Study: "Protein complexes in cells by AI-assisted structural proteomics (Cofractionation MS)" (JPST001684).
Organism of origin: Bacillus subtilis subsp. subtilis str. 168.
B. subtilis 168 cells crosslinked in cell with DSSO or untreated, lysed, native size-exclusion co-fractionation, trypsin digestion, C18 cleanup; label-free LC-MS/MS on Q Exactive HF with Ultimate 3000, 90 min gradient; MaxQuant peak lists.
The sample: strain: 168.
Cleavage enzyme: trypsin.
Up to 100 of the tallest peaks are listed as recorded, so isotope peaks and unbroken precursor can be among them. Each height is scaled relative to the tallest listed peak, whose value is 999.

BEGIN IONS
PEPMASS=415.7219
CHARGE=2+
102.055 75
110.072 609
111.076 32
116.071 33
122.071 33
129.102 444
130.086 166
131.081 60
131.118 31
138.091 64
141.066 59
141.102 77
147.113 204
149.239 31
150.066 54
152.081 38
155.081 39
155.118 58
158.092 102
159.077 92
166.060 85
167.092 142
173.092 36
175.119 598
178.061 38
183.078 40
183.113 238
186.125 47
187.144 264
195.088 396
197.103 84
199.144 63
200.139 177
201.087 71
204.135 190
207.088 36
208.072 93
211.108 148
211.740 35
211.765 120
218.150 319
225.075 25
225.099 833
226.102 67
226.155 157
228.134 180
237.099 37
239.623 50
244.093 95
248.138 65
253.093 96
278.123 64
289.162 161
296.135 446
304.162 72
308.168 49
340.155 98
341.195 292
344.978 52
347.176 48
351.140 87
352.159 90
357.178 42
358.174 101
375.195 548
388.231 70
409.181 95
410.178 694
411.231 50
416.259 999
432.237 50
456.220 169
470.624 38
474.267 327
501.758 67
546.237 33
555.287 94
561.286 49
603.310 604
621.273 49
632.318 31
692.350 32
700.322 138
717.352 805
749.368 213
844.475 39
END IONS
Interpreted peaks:
175.119: y1
304.162: y2
375.195: y3
474.267: y4
603.310: y5
717.352: y6
228.134: b2
357.178: b3
158.092: y1-NH3
358.174: y3-NH3
700.322: y6-NH3
211.108: b2-NH3
200.139: a2
102.055: Imm-E
Sequence: INEVAER, 0.99
Mods: none
Monoisotopic mass: 829.4294 Da
Explained intensity: 28%
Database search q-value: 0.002
Source protein: Dihydroxy-acid dehydratase (ilvD, P51785)
Position in protein: 294-300
Precursor neutral mass: 829.429 Da
Residues the ladder does not order: none